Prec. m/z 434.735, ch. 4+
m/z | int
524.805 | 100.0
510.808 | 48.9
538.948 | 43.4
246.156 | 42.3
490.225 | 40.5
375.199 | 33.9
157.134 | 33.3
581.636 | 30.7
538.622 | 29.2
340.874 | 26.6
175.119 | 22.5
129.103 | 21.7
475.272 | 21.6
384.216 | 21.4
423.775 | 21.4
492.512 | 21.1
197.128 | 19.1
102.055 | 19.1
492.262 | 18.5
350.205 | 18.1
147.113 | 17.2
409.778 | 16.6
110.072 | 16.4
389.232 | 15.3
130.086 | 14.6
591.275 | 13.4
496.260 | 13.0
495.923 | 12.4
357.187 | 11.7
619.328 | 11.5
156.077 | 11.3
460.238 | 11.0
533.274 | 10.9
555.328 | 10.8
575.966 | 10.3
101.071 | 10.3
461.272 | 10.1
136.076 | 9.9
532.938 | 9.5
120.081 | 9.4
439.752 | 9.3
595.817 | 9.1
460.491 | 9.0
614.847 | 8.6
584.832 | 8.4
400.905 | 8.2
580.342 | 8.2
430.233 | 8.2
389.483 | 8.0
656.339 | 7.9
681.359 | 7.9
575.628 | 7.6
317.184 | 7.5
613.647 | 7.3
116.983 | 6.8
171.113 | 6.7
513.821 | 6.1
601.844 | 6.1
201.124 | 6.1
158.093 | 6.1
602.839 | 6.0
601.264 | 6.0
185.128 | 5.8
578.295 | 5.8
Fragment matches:
102.06  immonium E
110.07  immonium H
158.09  y1-NH3
175.12  y1
246.16  y2
317.18  b8+++
350.21  b9+++
357.19  y3-H2O
375.20  y3
430.23  parent-H2O++++
439.75  b7++
475.27  b8++
490.23  y4
524.81  b9++
591.28  y5
614.85  b11-H2O++
Possible peptides:
1. SDLRHLRAVPTDEAR, 99%
Modifications: none | Cleavages seen: 8 of 14 | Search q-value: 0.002 | Neutral mass: 1734.911 Da | Order taken from the database: S1-R7

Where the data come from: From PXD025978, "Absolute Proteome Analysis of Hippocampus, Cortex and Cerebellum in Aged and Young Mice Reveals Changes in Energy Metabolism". Sample origin: Mus musculus. Experimental condition: strain: C57BL/10J; extract: SDS lysate, MED FASP LysC and trypsin digest. The enzyme used for digestion was trypsin. Data were collected with HCD fragmentation on Q Exactive HF.